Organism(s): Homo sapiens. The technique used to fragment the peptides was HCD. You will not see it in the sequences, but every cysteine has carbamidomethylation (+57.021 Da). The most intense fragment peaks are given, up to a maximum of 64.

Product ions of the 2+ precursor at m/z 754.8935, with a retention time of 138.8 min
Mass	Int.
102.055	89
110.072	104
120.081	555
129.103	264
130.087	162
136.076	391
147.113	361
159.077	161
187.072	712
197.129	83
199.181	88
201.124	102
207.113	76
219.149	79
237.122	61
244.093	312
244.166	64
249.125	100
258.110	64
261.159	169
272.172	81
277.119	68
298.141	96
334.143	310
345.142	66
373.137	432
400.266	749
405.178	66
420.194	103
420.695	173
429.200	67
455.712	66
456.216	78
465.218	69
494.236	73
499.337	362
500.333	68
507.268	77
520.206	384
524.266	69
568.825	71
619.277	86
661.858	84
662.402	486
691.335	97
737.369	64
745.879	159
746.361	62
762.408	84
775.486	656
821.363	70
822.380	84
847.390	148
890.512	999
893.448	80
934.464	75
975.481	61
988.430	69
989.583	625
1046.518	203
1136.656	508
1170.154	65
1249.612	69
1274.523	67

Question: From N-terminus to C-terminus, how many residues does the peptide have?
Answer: Its length is 13 residues.

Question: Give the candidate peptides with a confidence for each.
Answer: DAGEFVDLYVPRK
How sure: near certain, 99%
Close rivals: none found

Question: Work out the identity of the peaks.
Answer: 147.113 -> y1, 400.266 -> y3, 499.337 -> y4, 662.402 -> y5, 775.486 -> y6, 890.512 -> y7, 989.583 -> y8, 1136.656 -> y9, 568.825 -> y9²⁺, 661.858 -> y11²⁺, 187.072 -> b2, 244.093 -> b3, 373.137 -> b4, 520.206 -> b5, 619.277 -> b6, 847.390 -> b8, 129.103 -> y1-H2O, 130.087 -> y1-NH3, 159.077 -> a2, 345.142 -> a4, 197.129 -> internal-VP, 249.125 -> internal-EF-CO, 258.110 -> internal-AGE, 277.119 -> internal-EF, 334.143 -> internal-GEF, 405.178 -> internal-AGEF, 102.055 -> imm E, 120.081 -> imm F, 136.076 -> imm Y

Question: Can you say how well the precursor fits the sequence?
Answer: Calculated m/z: 754.8908; error: +3.5 ppm.

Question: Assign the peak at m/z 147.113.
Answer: m/z 147.113 is labelled y1, which refers to the last residue (K), charge 1+.

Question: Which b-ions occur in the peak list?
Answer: b2, b3, b4, b5, b6 and b8.